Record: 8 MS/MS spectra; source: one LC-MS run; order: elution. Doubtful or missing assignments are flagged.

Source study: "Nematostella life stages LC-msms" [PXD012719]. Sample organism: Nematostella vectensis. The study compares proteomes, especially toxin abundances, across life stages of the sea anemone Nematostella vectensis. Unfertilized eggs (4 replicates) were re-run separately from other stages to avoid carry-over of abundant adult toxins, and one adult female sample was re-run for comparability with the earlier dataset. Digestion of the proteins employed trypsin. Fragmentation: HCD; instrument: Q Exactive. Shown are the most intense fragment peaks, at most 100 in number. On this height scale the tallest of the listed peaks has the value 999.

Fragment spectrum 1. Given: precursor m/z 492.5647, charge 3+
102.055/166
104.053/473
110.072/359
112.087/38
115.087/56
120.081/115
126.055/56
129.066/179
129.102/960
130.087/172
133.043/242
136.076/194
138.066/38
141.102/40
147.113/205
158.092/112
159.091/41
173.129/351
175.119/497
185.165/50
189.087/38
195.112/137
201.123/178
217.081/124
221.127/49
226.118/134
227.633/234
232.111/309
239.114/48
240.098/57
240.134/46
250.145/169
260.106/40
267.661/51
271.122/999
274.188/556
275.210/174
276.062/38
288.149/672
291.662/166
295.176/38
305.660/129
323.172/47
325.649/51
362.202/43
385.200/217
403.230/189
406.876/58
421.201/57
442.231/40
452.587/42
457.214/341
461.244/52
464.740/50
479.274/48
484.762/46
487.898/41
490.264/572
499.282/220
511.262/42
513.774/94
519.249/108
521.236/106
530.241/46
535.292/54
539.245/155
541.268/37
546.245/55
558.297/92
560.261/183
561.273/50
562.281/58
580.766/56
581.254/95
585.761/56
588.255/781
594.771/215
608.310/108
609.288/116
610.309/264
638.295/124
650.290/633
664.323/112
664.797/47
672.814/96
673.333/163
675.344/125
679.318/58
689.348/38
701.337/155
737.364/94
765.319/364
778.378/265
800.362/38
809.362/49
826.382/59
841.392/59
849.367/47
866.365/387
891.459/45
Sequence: MRPPQTDC(+57.02)SEVR
ID confidence: 99%
PTMs: carbamidomethylation on C8
Formula: C58H98N20O21S2
Monoisotopic mass: 1474.6657 Da
Bond coverage: 10 of 11
From protein: Kazal-like domain-containing protein (NEMVEDRAFT_v1g205537, A7S1Y8)
Organism: Nematostella vectensis
Stretches of unproven order: P4-Q5
Labelled peaks: 271.122 b2-NH3+; 288.149 b2+; 650.290 y5+; 490.264 y4+; 274.188 y2+; 175.119 y1+; 104.053 imm(M); 866.365 y7+; 765.319 y6+; 610.309 b5+; 133.043 imm(C(cam)); 385.200 b3+; 594.771 y10++; 403.230 y3+; 102.055 imm(E); 539.245 internal-PPQTD; 195.112 internal-PP; 226.118 internal-PQ; 305.660 b5++; 217.081 internal-TD; 158.092 y1-NH3+; 672.814 y11++; 826.382 b7+; 585.761 y10-H2O++; 546.245 y9++; 325.649 y5++; 809.362 b7-NH3+; 479.274 internal-RPPQ; 323.172 internal-PPQ; 189.087 internal-TD-CO; 112.087 imm(R-NH3); 276.062 internal-DC(+57.02)

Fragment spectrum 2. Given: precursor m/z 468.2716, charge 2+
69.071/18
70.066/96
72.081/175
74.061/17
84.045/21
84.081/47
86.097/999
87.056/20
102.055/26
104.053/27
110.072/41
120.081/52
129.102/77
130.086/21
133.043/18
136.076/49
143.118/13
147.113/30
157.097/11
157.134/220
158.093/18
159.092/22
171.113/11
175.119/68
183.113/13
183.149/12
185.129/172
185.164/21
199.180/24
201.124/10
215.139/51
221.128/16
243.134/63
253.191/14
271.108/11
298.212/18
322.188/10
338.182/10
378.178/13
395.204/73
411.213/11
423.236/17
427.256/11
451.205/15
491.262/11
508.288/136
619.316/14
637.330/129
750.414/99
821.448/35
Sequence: LAIELGYR with an M+1 precursor
ID confidence: 99%
PTMs: none
Formula: C43H71N11O12
Monoisotopic mass: 933.5284 Da
Bond coverage: 7 of 7
From protein: NADP-dependent oxidoreductase domain-containing protein (NEMVEDRAFT_v1g190239, A7SIT3)
Organism: Nematostella vectensis
Stretches of unproven order: none
Labelled peaks: 86.097 imm(L/I); 157.134 a2+; 185.129 b2+; 508.288 y4+; 637.330 y5+; 750.414 y6+; 395.204 y3+; 175.119 y1+; 243.134 internal-IE; 215.139 internal-IE-CO; 136.076 imm(Y); 821.448 y7+; 102.055 imm(E); 84.045 imm(E-H2O); 298.212 b3+; 158.093 y1-NH3+; 619.316 y5-H2O+; 143.118 internal-LG-CO; 378.178 y3-NH3+; 427.256 b4+; 171.113 internal-LG; 491.262 y4-NH3+; 338.182 y2+

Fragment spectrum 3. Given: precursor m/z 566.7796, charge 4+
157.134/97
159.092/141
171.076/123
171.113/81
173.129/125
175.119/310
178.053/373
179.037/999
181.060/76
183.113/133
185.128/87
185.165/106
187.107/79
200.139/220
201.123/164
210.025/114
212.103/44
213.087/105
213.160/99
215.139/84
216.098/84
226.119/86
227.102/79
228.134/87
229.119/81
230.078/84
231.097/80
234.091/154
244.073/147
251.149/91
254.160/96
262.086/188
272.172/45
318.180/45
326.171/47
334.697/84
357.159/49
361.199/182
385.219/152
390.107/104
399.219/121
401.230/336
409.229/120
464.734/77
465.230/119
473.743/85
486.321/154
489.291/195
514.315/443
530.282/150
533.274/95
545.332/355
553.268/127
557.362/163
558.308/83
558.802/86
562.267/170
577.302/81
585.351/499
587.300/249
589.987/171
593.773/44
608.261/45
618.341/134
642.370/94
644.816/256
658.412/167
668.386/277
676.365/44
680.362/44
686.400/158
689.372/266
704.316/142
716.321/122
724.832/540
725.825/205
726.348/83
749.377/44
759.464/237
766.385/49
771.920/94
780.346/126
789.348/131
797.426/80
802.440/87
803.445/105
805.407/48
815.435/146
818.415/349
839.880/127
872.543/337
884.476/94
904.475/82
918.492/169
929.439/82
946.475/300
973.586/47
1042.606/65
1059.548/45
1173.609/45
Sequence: RPFLATEC(+57.02)DNLQEAEKWR with an M+1 precursor
ID confidence: 99%
PTMs: carbamidomethylation on C8
Formula: C98H151N29O31S
Monoisotopic mass: 2262.0852 Da
Bond coverage: 16 of 17
From protein: Pre-mRNA-splicing factor ISY1 homolog (NEMVEDRAFT_v1g162359, A7RT52)
Organism: Nematostella vectensis
Stretches of unproven order: R1-P2
Labelled peaks: 724.832 y11++; 585.351 b5+; 514.315 b4+; 818.415 y6+; 401.230 b3+; 175.119 y1+; 946.475 y7+; 668.386 b6-H2O+; 689.372 y5+; 644.816 y10++; 587.300 y9++; 200.139 internal-NL-CO; 489.291 y3+; 361.199 y2+; 562.267 prec-NH3++++; 686.400 b6+; 486.321 a4+; 530.282 y8++; 815.435 b7+; 159.092 imm(W); 618.341 y4+; 789.348 y12++; 839.880 y13++; 780.346 y12-H2O++; 716.321 y11-NH3++; 399.219 b7-H2O++; 465.230 y7-NH3++; 213.087 internal-TE-H2O; 390.107 internal-C(+57.02)DN; 157.134 internal-LA-CO; 254.160 b2+; 228.134 internal-NL; 185.128 internal-LA; 473.743 y7++; 334.697 b6-H2O++; 230.078 internal-DN; 929.439 y7-NH3+; 797.426 b7-H2O+; 231.097 internal-TE; 464.734 y7-H2O++; 1173.609 y9+; 1059.548 y8+; 593.773 b10-H2O++

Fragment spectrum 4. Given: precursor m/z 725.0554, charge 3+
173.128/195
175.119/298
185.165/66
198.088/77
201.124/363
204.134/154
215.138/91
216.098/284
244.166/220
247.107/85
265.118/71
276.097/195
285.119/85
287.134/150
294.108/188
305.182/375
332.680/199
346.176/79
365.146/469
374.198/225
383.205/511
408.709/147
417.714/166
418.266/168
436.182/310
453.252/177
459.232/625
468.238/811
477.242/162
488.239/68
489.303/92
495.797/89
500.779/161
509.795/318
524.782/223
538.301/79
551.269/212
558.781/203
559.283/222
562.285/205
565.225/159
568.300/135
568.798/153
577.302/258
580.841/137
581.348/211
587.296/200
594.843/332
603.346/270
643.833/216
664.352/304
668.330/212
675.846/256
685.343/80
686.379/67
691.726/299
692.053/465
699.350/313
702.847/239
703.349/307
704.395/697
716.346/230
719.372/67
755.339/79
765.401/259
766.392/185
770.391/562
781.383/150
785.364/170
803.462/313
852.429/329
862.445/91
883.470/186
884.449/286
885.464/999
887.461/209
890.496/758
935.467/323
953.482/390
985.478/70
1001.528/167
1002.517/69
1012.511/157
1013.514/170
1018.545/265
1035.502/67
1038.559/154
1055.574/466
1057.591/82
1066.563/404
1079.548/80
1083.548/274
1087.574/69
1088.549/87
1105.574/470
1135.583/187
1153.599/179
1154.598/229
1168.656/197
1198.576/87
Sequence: RHEQLTSTLSQSVTNALTGK with an M+2 precursor
ID confidence: 99%
PTMs: none
Formula: C90H155N29O33
Monoisotopic mass: 2170.1342 Da
Bond coverage: 15 of 19
From protein: Enhancer of mRNA-decapping protein 4 C-terminal domain-containing protein (NEMVEDRAFT_v1g220599, A7T0T8)
Organism: Nematostella vectensis
Stretches of unproven order: R1-Q4, G19-K20
Labelled peaks: 468.238 b8-H2O++; 890.496 y9+; 704.395 y7+; 383.205 b6++; 1066.563 b9+; 953.482 b8+; 305.182 y3+; 201.124 y4-NH3++; 852.429 b7+; 935.467 b8-H2O+; 803.462 y8+; 664.352 b5+; 216.098 internal-SQ; 603.346 y6+; 1018.545 y10+; 765.401 b6+; 577.302 b10++; 675.846 b12-H2O++; 1154.598 b10+ isotope; 374.198 b6-H2O++; 524.782 b9-H2O++; 551.269 b4+; 332.680 b5++; 1135.583 b10-H2O+; 1153.599 b10+; 418.266 y4+; 1001.528 y10-NH3+; 417.714 b7-H2O++; 477.242 b8++; 500.779 y10-H2O++; 204.134 y2+; 568.798 b10-H2O++ isotope; 287.134 internal-TNA; 568.300 b10-H2O++; 489.303 y5+; 215.138 internal-LT; 1088.549 y11-NH3+; 198.088 internal-SQ-H2O; 1087.574 y11-H2O+; 686.379 y7-H2O+

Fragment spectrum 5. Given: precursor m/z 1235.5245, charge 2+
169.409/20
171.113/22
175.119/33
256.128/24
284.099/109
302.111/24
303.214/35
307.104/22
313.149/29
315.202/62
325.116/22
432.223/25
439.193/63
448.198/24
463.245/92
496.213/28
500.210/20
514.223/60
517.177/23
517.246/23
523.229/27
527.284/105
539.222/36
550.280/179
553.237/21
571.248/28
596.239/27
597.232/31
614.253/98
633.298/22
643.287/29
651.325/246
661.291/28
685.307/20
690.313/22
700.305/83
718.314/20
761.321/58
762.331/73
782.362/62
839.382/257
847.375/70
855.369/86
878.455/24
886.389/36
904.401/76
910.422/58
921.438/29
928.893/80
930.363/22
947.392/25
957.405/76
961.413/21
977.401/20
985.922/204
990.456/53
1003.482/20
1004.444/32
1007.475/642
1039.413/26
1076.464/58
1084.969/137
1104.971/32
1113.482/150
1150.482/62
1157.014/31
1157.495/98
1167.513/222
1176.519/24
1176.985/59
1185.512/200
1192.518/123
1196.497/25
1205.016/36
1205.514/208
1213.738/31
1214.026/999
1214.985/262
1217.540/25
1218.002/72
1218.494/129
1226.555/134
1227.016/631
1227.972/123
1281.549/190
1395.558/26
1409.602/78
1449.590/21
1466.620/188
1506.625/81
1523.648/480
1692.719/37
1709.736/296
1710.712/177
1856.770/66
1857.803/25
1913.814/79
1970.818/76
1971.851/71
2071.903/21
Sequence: (+43.01)-GGSGPTGGFWGGQNC(+57.02)PAGMTSC(+57.02)RK
ID confidence: 80%
Labelled peaks: 1007.475 y9+; 1227.016 prec-NH3++; 1523.648 y14+; 1709.736 y15+; 839.382 y7+; 651.325 y5+; 1167.513 y10+; 985.922 y18++; 1185.512 y23++; 1281.549 y11+; 1466.620 y13+; 550.280 y4+; 1113.482 y21++; 1084.969 y20++; 284.099 b4-H2O+; 614.253 b8+; 463.245 y3+; 855.369 y15++; 1506.625 y14-NH3+; 928.893 y16++; 1913.814 y17+; 1409.602 y12+; 1970.818 y18+; 957.405 y17++; 762.331 y14++; 1856.770 y16+; 1150.482 y10-NH3+; 782.362 y6+; 1176.985 y23-NH3++; 910.422 y8+; 761.321 b9+; 1076.464 y20-NH3++; 990.456 y9-NH3+; 1692.719 y15-NH3+; 539.222 b7-H2O+; 303.214 y2+; 1104.971 y21-NH3++; 1157.014 y22++; 313.149 internal-GPTG; 596.239 b8-H2O+; 947.392 b10+; 448.198 internal-GGFW; 256.128 internal-GPT; 302.111 b4+; 1176.519 y23-H2O++; 2071.903 y19+; 1449.590 y13-NH3+; 977.401 y18-NH3++; 500.210 b6+

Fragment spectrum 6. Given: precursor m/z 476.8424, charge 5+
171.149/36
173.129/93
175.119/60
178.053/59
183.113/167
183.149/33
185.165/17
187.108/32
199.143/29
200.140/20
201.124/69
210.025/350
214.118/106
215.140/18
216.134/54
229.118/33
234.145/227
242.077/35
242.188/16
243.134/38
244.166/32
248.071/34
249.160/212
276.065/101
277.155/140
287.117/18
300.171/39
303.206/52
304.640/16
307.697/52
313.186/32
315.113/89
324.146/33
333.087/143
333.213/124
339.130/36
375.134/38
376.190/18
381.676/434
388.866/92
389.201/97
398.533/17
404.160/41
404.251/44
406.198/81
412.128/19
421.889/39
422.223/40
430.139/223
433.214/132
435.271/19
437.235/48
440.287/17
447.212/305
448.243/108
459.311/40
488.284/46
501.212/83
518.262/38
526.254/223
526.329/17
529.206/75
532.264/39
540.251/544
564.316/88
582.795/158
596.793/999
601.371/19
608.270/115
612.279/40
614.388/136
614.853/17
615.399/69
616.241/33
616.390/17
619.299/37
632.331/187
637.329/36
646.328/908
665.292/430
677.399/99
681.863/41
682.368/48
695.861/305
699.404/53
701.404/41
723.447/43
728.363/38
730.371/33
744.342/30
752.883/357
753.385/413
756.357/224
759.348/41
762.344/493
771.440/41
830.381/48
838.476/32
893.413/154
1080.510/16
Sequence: FREWHHWLVVNIPGC(+57.02)DVSK with an M+1 precursor
ID confidence: 99%
PTMs: carbamidomethylation on C15
Formula: C110H159N31O27S
Monoisotopic mass: 2378.1742 Da
Bond coverage: 14 of 18
From protein: Phosphatidylethanolamine-binding protein 1 (NEMVEDRAFT_v1g127212, A7SQ87)
Organism: Nematostella vectensis
Stretches of unproven order: F1-W4, S18-K19
Labelled peaks: 596.793 b8++; 646.328 b9++; 540.251 b7++; 762.344 y7+; 381.676 y7++; 665.292 y6+; 753.385 b11++ isotope; 752.883 b11++; 695.861 b10++; 447.212 b6++; 234.145 y2+; 756.357 b5+; 430.139 internal-PGC(+57.02)D; 893.413 b6+; 333.087 internal-GC(+57.02)D; 333.213 y3+; 608.270 y5+; 448.243 y4+; 214.118 internal-VN; 276.065 internal-C(+57.02)D; 315.113 internal-PGC(+57.02); 529.206 internal-PGC(+57.02)DV; 216.134 y2-H2O+; 300.171 internal-WL; 728.363 a5+; 375.134 internal-C(+57.02)DV; 619.299 b4+; 171.149 internal-VV-CO; 248.071 internal-C(+57.02)D-CO; 324.146 y6-H2O++; 616.241 internal-PGC(+57.02)DVS; 187.108 internal-VS; 313.186 internal-VVN; 199.143 internal-VV; 304.640 y5++

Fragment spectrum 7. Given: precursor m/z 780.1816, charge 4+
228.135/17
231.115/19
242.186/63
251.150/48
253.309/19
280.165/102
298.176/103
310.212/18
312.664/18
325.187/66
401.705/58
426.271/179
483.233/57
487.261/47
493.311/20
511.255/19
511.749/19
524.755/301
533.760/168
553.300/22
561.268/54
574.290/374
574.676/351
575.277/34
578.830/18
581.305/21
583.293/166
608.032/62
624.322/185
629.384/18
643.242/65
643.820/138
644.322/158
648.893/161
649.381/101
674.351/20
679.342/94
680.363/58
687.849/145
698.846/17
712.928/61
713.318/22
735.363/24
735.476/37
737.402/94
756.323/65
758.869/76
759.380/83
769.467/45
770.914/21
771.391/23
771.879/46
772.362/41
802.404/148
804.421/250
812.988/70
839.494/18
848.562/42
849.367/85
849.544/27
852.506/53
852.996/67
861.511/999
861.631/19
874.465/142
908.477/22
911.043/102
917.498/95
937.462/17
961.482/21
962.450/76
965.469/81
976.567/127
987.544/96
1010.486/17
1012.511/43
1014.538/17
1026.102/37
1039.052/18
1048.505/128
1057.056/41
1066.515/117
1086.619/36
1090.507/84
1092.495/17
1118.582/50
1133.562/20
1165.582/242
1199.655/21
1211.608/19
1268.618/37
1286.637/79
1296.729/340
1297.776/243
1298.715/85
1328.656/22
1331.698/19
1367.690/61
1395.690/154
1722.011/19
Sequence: RPFC(+57.02)LQYTVMVPSLKPLVLHIHNTPR with an M+1 precursor
ID confidence: 99%
PTMs: carbamidomethylation on C4
Formula: C143H230N40O34S2
Monoisotopic mass: 3115.6940 Da
Bond coverage: 17 of 25
From protein: CS domain-containing protein (NEMVEDRAFT_v1g245344, A7SHP9)
Organism: Nematostella vectensis
Stretches of unproven order: R1-C4, K15-L17, N23-R26
Labelled peaks: 861.511 y15++; 574.290 b9-H2O++; 574.676 y15+++; 524.755 b8-H2O++; 1165.582 b9+; 624.322 y5+; 426.271 internal-PSLK; 533.760 b8++; 583.293 b9++; 1395.690 b11+; 802.404 b6+; 874.465 y7+; 1048.505 b8-H2O+; 976.567 y17++; 1066.515 b8+; 298.176 internal-PSL; 911.043 y16++; 280.165 internal-PSL-H2O; 987.544 y8+; 737.402 y6+; 965.469 b7+; 812.988 y14++; 852.996 y15-NH3++; 242.186 internal-LK; 1367.690 a11+; 712.928 y12++; 401.705 b6++; 483.233 b7++; 561.268 b4+; 852.506 y15-H2O++; 251.150 internal-LH; 487.261 y4+; 769.467 y13++; 1057.056 b18-NH3++; 1026.102 y18++; 1086.619 y9+; 674.351 b5+; 231.115 internal-VM; 1722.011 y15+; 312.664 y5++; 310.212 internal-PLV

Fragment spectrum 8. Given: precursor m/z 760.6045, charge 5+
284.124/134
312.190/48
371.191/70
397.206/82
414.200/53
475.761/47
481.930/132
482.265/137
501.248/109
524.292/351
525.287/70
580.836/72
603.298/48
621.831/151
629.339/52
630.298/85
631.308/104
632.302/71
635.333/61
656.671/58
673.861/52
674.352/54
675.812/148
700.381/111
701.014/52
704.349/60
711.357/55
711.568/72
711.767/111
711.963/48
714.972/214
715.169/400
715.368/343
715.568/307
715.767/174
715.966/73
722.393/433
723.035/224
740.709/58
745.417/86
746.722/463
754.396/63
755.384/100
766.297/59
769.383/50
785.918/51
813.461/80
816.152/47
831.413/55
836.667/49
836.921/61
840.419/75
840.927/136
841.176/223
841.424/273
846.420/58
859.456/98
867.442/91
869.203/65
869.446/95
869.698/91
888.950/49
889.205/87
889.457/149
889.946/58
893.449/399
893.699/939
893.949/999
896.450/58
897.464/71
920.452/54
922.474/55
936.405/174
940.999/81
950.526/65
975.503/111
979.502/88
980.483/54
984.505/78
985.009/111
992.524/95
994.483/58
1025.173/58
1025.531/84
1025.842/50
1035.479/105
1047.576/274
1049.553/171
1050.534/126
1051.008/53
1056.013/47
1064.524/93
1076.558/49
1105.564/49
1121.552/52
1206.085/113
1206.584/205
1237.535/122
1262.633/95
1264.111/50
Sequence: LLPLTWHSHISLRLEFYSC(+57.02)PGEIPHLAKPC(+57.02)PK with an M+2 precursor
ID confidence: 90%
PTMs: carbamidomethylation on C19 and carbamidomethylation on C30
Formula: C176H270N46O44S2
Monoisotopic mass: 3795.9745 Da
Bond coverage: 12 of 31
From protein: Uncharacterized protein (NEMVEDRAFT_v1g247592, A7SV43)
Organism: Nematostella vectensis
Stretches of unproven order: P3-W6, S8-C19, G21-E22, P29-K32
Labelled peaks: 722.393 y13++; 715.169 y30^5 isotope; 524.292 y9++; 715.368 y30^5 2nd isotope; 715.568 y30^5 3rd isotope; 1047.576 y9+; 714.972 y30^5; 482.265 y13+++ isotope; 481.930 y13+++; 700.381 y6+; 501.248 y4+; 979.502 y25+++; 813.461 y7+; 580.836 y10++; 950.526 y8+; 836.921 y15-H2O++; 1025.173 y26+++; 629.339 y5+; 673.861 y12++; 475.761 y8++